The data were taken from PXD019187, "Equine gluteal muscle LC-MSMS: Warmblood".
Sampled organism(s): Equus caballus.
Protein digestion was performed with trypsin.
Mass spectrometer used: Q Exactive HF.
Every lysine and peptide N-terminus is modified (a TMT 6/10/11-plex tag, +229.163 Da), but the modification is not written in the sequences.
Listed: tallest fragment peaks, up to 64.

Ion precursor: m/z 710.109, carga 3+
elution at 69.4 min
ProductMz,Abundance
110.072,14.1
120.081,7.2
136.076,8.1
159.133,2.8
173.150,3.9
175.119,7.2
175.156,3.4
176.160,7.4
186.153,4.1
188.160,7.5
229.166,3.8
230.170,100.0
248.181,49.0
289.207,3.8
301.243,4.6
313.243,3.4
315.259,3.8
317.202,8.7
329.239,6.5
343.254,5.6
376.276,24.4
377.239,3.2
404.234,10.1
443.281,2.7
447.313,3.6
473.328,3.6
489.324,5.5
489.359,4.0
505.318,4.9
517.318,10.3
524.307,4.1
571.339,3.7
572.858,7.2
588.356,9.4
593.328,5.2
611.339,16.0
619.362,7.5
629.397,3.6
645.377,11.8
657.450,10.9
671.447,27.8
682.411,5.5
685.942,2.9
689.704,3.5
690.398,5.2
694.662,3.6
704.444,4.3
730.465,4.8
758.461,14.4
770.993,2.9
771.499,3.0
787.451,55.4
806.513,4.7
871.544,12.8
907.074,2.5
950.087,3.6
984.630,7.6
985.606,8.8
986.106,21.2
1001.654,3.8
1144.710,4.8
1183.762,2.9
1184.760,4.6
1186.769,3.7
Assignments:
mz,ion
376.276,y1
505.318,y2
619.362,y3
690.398,y4
787.451,y5
1144.710,y6
572.858,y6^2
629.397,y7^2
685.942,y8^2
770.993,y10^2
806.513,y11^2
317.202,b1
404.234,b2
517.318,b3
588.356,b4
645.377,b5
758.461,b6
871.544,b7
984.630,b8
671.447,b9^2
289.207,a1
489.324,a3
730.465,a6
704.444,p-NH3^3
230.170,intact tag
771.499,y10^2 13C
Peptide: SSIAGLLLKPANEK
Conf.: very strong
Modifications: only the fixed ones
Molecular formula: C88[13C]12H173N20[15N]3O26
Intensity explained: 58%
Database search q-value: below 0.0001
Protein's organism: Equus caballus